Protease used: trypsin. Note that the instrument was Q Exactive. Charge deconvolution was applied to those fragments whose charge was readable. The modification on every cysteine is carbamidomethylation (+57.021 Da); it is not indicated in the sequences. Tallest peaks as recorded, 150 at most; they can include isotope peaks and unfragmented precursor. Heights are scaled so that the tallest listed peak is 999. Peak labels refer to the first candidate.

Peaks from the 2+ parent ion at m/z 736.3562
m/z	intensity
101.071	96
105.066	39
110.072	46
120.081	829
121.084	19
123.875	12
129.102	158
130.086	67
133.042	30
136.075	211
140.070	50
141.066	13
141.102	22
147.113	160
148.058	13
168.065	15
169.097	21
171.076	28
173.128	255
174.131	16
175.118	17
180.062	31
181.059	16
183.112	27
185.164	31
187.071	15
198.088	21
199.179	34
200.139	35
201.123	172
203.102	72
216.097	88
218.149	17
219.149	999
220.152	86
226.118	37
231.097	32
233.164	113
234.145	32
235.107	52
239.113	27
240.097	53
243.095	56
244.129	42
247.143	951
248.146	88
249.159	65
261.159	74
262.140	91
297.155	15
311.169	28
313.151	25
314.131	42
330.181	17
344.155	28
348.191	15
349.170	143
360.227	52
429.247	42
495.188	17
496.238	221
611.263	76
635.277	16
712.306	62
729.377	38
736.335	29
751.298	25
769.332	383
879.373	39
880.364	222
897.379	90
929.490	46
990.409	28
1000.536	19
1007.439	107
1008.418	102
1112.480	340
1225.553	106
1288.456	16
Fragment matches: [(101.071, "imm. Q"), (120.081, "imm. F"), (121.084, "imm. F iso1"), (129.102, "y(1)-H2O"), (130.086, "y(1)-NH3"), (147.113, "y(1)"), (173.128, "internal LS-CO"), (174.131, "internal LS-CO iso1"), (183.112, "internal LS-H2O"), (198.088, "internal SQ-H2O"), (201.123, "internal LS"), (216.097, "internal SQ"), (219.149, "a(2)"), (220.152, "a(2) iso1"), (233.164, "internal FL-CO"), (235.107, "internal FS"), (244.129, "y(2)-H2O"), (247.143, "b(2)"), (248.146, "b(2) iso1"), (261.159, "internal FL"), (262.140, "y(2)"), (330.181, "internal FLS-H2O"), (344.155, "internal SQQ"), (348.191, "internal FLS"), (349.170, "y(3)"), (360.227, "b(3)"), (429.247, "b(4)-H2O"), (496.238, "y(4)"), (611.263, "y(5)"), (712.306, "y(6)"), (769.332, "y(7)"), (879.373, "y(8)-H2O"), (880.364, "y(8)-NH3"), (897.379, "y(8)"), (1007.439, "y(9)-H2O"), (1008.418, "y(9)-NH3"), (1112.480, "y(10)"), (1225.553, "y(11)")]
Best candidate: VFLSQQGTDFSDK, secure
Monoisotopic mass: 1470.6991 Da
Bonds covered: 10 of 12
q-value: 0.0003
Residues the ladder does not order: V1-F2, S4-Q5